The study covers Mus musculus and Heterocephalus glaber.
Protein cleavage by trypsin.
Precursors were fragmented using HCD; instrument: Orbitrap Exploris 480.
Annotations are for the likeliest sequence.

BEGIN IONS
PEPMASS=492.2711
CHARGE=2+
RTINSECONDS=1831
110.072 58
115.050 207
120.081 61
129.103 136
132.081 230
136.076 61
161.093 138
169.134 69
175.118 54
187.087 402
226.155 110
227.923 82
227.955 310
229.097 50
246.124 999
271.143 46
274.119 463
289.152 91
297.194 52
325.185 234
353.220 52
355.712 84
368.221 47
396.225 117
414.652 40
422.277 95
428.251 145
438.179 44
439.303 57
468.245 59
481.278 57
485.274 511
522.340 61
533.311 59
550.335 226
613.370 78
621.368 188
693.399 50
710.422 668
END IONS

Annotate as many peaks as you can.
ion	m/z
y(2)+	161.093
y(3)+	289.152
y(5)+	485.274
y(6)+	613.370
y(7)+	710.422
y(7)++	355.712
b(2)+	274.119
y(3)-H2O+	271.143
y(5)-NH3+	468.245
y(7)-NH3+	693.399
a(2)+	246.124
int. PK	226.155
int. PVQA	396.225
int. PKPV	422.277
int. PKPVQ	550.335

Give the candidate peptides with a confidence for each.
SWPKPVQAA
Estimated confidence: 98%
Could also be: nothing close

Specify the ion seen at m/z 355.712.
mz=355.712; ion=y(7)++; description=the last 7 residues (PKPVQAA), charge 2+